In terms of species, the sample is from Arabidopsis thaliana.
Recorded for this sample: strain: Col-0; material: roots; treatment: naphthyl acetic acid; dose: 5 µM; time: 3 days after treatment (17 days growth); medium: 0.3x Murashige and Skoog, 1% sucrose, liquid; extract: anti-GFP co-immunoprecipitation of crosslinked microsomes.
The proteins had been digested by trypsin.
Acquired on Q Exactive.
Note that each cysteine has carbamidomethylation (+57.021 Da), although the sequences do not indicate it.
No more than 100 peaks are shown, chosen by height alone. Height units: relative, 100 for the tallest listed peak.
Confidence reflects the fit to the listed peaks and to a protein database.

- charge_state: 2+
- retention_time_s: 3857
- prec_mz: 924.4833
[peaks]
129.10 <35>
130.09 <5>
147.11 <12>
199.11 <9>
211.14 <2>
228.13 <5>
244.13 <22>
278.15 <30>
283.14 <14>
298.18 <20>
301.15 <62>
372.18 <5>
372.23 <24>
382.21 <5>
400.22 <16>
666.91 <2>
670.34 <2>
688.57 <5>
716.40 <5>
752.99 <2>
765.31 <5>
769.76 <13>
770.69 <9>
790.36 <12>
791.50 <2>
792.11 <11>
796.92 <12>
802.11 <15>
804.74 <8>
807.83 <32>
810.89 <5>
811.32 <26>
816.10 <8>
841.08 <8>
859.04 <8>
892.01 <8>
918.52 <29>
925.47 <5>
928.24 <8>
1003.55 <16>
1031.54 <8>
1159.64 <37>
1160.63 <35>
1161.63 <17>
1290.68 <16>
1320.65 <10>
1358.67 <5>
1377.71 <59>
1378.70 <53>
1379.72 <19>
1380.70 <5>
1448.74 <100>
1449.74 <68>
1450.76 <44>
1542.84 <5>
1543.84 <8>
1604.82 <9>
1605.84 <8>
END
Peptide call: SGVGVASMGVMRPELVMK 99%
Modifications: none
Elemental formula: C78H138N22O23S3
Calculated mass: 1846.9467 Da
Intensity explained: 68%
Cleavages seen: 11 of 17
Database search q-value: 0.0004
Observed mass: 1846.952 Da
Residues the ladder does not order: S1-V3, G9-V10, M11-R12, P13-E14, L15-V16
Peak assignments:
m/z 147.11: y1
m/z 278.15: y2
m/z 716.40: y6
m/z 1003.55: y8
m/z 1159.64: y10
m/z 1290.68: y11
m/z 1377.71: y12
m/z 1448.74: y13
m/z 1604.82: y15
m/z 244.13: b3
m/z 301.15: b4
m/z 400.22: b5
m/z 1358.67: b14
m/z 129.10: y1-H2O
m/z 130.09: y1-NH3
m/z 283.14: b4-H2O
m/z 382.21: b5-H2O
m/z 372.23: a5
m/z 228.13: internal GVA
m/z 1160.63: y10 M+1
m/z 1161.63: y10 M+2
m/z 1378.70: y12 M+1
m/z 1449.74: y13 M+1
m/z 1450.76: y13 M+2